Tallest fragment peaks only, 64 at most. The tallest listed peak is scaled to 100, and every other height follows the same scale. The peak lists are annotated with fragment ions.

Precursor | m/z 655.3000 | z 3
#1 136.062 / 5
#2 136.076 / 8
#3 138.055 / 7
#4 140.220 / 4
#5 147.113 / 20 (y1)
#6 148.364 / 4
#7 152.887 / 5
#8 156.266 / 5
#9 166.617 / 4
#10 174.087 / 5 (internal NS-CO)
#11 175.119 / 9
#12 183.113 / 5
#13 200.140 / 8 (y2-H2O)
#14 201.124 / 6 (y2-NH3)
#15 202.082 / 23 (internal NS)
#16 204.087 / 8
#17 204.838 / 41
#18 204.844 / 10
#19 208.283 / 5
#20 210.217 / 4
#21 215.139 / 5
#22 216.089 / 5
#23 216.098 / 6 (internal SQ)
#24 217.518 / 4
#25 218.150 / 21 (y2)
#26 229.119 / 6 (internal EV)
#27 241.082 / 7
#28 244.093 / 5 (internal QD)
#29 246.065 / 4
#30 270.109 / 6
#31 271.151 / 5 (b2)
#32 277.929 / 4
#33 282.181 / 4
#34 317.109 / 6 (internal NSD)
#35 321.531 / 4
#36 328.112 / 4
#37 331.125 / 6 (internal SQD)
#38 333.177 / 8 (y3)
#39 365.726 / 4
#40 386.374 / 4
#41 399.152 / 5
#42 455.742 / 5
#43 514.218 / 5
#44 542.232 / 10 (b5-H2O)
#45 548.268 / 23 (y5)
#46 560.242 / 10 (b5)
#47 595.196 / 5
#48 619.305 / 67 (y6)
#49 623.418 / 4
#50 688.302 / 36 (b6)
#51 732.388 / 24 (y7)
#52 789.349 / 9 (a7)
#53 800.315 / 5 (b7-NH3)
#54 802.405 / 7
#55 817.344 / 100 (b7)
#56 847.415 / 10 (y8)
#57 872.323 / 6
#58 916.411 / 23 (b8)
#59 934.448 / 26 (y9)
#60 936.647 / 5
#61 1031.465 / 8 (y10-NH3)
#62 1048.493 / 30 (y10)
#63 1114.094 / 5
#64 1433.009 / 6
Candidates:
  NRDSSQEVNSDLASQDAK, probable, 90%
Modified residues: none
Chemical formula: C76H126N26O35
Precursor error: -4.9 ppm
Share of listed intensity explained: 68%
Bond coverage: 13 of 17
Order not fixed by the main ion series: N1-R2, D3-S5, S14-Q15

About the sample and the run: Proteolysis was carried out with trypsin. Tandem mass spectra were obtained on Q Exactive.